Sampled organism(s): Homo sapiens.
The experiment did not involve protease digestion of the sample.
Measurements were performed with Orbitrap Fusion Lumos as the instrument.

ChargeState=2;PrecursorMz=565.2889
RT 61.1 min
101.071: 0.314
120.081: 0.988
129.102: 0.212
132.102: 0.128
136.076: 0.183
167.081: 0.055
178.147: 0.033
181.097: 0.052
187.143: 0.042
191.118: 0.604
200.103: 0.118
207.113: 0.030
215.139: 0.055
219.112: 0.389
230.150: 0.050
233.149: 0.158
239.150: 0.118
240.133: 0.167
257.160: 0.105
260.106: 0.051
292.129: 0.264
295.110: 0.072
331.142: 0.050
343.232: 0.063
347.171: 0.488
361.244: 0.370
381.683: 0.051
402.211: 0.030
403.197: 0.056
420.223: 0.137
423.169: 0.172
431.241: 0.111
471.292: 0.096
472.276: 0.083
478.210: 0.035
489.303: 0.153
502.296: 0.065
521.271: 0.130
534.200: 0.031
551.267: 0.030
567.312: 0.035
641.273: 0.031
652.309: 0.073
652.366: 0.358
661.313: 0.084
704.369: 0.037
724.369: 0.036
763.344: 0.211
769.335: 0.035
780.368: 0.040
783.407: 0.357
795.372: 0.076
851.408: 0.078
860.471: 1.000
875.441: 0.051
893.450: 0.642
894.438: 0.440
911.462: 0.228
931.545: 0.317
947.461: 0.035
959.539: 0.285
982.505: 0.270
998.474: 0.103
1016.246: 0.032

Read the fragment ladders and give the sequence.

Precursor m/z 565.2889 at 2+ works out to 1128.563 Da neutral mass.

Here is the y series, read from the C-terminus and starting from water plus a proton (19.018):
y1 132.102: +113.084 = L/I
y2 233.149: +101.047 = T
y3 361.244: +128.095 = K
y4 489.303: +128.059 = Q
y5 652.366: +163.063 = Y
y6 783.407: +131.041 = M
y7 911.462: +128.055 = Q
y8 982.505: +71.043 = A
From the last y ion up to MH+: 147.07 = F

Starting from a proton (1.007), the b series reads from the N-terminus:
b2 219.112: +218.105 = a gap, perhaps A + F
b3 347.171: +128.059 = Q
b4 478.210: +131.039 = M
b5 641.273: +163.063 = Y
b6 769.335: +128.062 = Q
b8 998.474: +229.139 = a gap, perhaps K + T
The last b ion falls 113.09 short of MH+ minus water, which corresponds to L/I

The sequence assigned to this spectrum is FAQMYQKTL, and its computed mass is 1128.564 Da. The mass differences alone cannot distinguish L from I.

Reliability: 0.99
Ions assigned: 101.07 (Q immonium), 120.08 (F immonium), 132.10 (y1), 136.08 (Y immonium), 191.12 (a2), 200.10 (int(AQ)), 215.14 (y2-H2O), 219.11 (b2), 230.15 (int(KT)), 233.15 (y2), 257.16 (int(QK)), 260.11 (int(QM)), 292.13 (int(YQ)), 295.11 (int(MY)), 331.14 (int(AQM)), 343.23 (y3-H2O), 347.17 (b3), 361.24 (y3), 420.22 (int(YQK)), 423.17 (int(QMY)), 471.29 (y4-H2O), 472.28 (y4-NH3), 478.21 (b4), 489.30 (y4), 521.27 (int(YQKT)), 551.27 (int(MYQK)), 641.27 (b5), 652.37 (y5), 769.34 (b6), 783.41 (y6), 893.45 (y7-H2O), 894.44 (y7-NH3), 911.46 (y7), 982.51 (y8), 998.47 (b8)